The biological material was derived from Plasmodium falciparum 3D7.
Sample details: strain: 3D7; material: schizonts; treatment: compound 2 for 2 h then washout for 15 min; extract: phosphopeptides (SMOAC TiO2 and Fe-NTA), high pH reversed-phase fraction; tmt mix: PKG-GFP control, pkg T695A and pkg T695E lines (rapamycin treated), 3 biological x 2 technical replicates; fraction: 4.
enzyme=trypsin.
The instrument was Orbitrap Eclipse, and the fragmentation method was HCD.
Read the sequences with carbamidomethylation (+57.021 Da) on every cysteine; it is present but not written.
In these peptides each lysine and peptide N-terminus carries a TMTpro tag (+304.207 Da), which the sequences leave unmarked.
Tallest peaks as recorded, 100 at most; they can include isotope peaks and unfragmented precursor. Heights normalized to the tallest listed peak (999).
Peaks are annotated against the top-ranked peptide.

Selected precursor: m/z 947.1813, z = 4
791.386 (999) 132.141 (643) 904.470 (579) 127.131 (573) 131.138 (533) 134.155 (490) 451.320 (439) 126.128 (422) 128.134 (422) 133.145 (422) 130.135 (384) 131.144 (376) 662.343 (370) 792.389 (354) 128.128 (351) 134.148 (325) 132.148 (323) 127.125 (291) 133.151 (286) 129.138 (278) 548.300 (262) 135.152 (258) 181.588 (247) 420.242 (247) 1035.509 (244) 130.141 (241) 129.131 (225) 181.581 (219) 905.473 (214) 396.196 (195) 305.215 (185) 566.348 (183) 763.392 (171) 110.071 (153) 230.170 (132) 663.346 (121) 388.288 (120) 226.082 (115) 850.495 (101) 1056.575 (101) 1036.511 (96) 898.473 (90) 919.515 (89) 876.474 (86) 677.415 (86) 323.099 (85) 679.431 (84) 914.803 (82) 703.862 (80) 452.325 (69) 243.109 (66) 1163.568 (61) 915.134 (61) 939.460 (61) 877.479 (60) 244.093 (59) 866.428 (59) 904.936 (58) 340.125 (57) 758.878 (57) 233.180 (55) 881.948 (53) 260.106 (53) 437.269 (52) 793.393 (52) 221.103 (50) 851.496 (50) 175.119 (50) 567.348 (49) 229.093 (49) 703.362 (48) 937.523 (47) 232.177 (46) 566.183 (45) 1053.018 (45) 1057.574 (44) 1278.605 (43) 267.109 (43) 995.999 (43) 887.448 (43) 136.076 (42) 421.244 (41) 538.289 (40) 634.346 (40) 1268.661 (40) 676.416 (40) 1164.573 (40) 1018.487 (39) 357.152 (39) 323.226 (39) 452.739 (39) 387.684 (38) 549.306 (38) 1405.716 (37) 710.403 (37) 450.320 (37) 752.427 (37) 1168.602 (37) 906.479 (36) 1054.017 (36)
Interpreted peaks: 451.320 y1 +K; 566.348 y2 +D; 679.431 y3 +I; 850.495 y5 +GN; 420.242 b1 +D; 548.300 b2 +Q; 662.343 b3 +N; 791.386 b4 +E; 904.470 b5 +L; 1035.509 b6 +M; 1163.568 b7 +Q; 919.515 y6-H3PO4; 1056.575 y7-H3PO4; 887.448 b5-NH3; 1018.487 b6-NH3; 634.346 a3; 763.392 a4; 876.474 a5; 226.082 internal NE-H2O; 229.093 internal NN; 243.109 internal QN; 244.093 internal NE; 260.106 internal MQ; 267.109 internal EH; 357.152 internal QNN; 110.071 immonium H; 305.215 cleaved tag; 126.128 tag reporter; 127.125 tag reporter; 127.131 tag reporter; 128.128 tag reporter; 128.134 tag reporter; 129.131 tag reporter; 129.138 tag reporter; 130.135 tag reporter; 130.141 tag reporter; 131.138 tag reporter; 131.144 tag reporter; 132.141 tag reporter; 132.148 tag reporter; 133.145 tag reporter; 133.151 tag reporter; 134.148 tag reporter; 134.155 tag reporter; 135.152 tag reporter; 421.244 b1 13C; 452.325 y1 13C; 549.306 b2 13C; 567.348 y2 13C; 663.346 b3 13C; 792.389 b4 13C; 793.393 b4 13C2; 851.496 y5 13C; 877.479 a5 13C; 905.473 b5 13C; 906.479 b5 13C2; 1036.511 b6 13C; 1057.574 y7-H3PO4 13C; 1164.573 b7 13C
Candidate sequences: {"DQNELMQNNQDLDNIEHM[Oxidation]EHS[Phospho]GNIDK": "almost certain, 99%"}
Modified residues: oxidation on M18 and phosphorylation on S21
Formula: C139[13C]14H244N41[15N]4O60PS2
Error: +0.1 ppm
Share of listed intensity explained: 82%
Bonds covered: 11 of 25
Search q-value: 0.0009